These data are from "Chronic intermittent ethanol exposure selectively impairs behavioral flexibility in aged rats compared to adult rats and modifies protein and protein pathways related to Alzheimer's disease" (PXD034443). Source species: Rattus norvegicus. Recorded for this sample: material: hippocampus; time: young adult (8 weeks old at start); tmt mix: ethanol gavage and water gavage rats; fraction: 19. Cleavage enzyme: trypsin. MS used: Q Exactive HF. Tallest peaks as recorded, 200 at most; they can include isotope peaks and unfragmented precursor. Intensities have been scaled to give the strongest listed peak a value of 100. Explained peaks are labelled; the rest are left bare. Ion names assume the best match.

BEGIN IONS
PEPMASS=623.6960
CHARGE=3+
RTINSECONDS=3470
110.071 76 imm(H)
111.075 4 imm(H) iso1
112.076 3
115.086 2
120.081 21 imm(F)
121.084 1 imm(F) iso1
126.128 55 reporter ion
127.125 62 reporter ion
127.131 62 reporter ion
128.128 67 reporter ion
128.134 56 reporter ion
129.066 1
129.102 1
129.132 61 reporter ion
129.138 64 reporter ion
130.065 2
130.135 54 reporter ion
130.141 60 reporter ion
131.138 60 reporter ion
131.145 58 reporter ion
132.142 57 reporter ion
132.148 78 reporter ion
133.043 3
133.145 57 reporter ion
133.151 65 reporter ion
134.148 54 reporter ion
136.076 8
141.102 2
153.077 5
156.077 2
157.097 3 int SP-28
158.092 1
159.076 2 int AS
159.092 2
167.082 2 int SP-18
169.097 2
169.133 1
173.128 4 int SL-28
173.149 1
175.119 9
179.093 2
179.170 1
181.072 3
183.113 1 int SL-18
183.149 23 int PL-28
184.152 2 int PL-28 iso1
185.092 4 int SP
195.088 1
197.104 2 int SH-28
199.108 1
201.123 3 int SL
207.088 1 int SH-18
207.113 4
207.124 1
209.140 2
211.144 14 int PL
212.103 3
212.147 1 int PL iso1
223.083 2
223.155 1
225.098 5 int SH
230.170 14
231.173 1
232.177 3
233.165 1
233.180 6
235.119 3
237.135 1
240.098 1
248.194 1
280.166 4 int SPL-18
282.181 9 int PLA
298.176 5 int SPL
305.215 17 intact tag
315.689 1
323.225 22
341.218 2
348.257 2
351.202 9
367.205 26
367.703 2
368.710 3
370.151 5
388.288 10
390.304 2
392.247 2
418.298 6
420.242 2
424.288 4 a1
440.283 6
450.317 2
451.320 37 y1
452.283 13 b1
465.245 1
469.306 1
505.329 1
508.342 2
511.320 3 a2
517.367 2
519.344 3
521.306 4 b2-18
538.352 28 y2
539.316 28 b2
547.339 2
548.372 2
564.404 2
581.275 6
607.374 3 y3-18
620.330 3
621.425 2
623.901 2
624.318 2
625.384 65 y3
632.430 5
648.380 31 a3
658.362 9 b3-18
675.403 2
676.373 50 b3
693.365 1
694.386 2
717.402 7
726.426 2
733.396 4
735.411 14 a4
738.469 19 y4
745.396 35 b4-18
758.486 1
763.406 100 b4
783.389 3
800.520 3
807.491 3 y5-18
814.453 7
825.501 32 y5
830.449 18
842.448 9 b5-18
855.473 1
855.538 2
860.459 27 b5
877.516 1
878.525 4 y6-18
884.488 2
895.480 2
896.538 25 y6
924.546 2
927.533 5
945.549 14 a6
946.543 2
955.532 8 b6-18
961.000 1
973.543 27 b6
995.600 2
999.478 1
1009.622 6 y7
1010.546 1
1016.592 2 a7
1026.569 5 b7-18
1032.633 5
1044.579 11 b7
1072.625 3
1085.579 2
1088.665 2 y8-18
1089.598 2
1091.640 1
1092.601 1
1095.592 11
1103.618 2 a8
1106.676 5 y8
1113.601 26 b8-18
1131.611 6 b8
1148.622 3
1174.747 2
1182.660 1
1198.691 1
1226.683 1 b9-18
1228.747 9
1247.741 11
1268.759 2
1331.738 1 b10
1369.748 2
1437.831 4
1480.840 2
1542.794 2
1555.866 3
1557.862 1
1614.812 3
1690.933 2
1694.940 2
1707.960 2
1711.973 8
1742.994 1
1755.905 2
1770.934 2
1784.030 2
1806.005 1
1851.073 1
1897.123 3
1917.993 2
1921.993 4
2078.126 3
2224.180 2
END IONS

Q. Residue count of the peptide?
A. 12 amino acid residues.

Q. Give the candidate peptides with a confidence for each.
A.
* [+304.2071]-FSHSPLASLSSK[+304.2071], probability 99%

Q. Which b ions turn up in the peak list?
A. b1, b2, b3, b4, b5, b6, b7, b8 and b10.

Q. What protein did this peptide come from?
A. Potassium voltage-gated channel subfamily B member 1 (Kcnb1, P15387), residues 604 to 615.